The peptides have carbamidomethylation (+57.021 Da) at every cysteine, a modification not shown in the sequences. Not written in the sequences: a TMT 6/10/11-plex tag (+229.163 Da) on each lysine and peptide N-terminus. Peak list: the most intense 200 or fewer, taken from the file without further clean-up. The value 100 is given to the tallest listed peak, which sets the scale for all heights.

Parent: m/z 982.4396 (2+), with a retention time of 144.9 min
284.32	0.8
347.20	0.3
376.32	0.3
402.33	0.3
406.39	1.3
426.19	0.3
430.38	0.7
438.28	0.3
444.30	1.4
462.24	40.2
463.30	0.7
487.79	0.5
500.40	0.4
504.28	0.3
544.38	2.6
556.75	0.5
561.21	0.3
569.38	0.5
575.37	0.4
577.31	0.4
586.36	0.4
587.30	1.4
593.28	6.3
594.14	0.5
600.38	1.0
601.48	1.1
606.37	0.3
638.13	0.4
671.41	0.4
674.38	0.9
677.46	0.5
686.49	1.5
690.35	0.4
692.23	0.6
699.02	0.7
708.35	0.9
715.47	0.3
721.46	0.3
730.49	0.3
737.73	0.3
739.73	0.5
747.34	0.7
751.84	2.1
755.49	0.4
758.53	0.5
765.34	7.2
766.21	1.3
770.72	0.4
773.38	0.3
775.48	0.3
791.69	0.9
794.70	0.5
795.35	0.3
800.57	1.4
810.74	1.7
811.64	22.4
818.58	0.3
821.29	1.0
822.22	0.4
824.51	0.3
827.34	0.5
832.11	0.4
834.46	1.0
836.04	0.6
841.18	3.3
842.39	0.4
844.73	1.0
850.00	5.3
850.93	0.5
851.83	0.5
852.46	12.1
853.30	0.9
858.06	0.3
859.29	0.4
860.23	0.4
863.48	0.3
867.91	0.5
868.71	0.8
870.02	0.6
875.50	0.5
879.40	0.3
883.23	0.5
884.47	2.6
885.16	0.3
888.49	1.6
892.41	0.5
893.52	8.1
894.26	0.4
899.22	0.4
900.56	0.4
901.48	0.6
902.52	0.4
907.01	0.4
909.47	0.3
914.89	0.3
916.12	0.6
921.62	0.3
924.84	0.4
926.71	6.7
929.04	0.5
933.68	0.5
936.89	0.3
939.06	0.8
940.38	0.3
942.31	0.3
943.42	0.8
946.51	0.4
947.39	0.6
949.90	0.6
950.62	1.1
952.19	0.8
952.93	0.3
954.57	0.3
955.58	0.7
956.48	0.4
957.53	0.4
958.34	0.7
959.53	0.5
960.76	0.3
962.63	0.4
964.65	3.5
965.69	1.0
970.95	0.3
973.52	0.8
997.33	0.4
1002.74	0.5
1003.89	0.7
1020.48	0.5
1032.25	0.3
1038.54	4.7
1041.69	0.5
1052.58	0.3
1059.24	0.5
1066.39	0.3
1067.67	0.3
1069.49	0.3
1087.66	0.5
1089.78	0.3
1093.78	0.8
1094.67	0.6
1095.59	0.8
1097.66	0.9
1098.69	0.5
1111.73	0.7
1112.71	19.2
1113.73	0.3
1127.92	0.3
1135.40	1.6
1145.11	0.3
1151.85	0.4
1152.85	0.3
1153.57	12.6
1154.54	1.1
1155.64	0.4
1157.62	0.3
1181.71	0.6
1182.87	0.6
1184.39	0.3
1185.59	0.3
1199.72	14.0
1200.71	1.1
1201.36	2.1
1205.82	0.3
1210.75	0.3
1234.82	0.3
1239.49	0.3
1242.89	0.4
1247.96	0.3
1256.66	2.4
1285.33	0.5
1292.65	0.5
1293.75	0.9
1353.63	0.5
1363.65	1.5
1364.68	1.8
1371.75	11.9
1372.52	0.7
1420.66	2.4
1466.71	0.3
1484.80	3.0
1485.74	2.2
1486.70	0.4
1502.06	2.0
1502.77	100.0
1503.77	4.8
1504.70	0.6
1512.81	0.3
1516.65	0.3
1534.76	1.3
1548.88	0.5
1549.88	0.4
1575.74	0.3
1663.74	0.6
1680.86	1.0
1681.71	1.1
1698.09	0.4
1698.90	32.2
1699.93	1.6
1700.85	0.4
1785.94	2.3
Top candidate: AENGPIDWSGDMPVSC (99%)
Modified residues: only the fixed ones | Calculated mass: 1962.8655 Da | Matched intensity: 72% | Cleavages seen: 10 of 15 | Protein's organism: Homo sapiens | Observed mass: 1962.865 Da | Peptide ends: one end was not made by the enzyme | Stretches of unproven order: A1-N3, G4-I6, P13-V14
Fragment ions: b12 1502.77 | y4 462.24 | b14 1698.90 | b6 811.64 | b8 1112.71 | b9 1199.72 | y10 1153.57 | y8 852.46 | b11 1371.75 | y7 765.34 | b7 926.71 | y5 593.28 | b12 isotope 1503.77 | y9 1038.54 | b12-H2O 1484.80 | b3 544.38 | y13 1420.66 | b10 1256.66 | b15 1785.94 | b14 isotope 1699.93 | y7 isotope 766.21 | b9 isotope 1200.71 | y10 isotope 1154.54 | y8 isotope 853.30 | y4 isotope 463.30 | y5 isotope 594.14 | b8 isotope 1113.73

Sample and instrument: Species sampled: Homo sapiens. Sample conditions: run type: fraction series; strain: Jurkat; material: cells; health: T-cell acute lymphoblastic leukemia cell line; time: 4 hours; tmt channels: vehicle (DMSO) x3, ALV1 1 µM, ALV2 1 µM; fraction: 12. The peptides come from proteins digested with trypsin. Acquisition details: instrument Orbitrap Fusion Lumos, fragmentation CID. Low-resolution MS/MS; allow 0.5 m/z on fragment masses.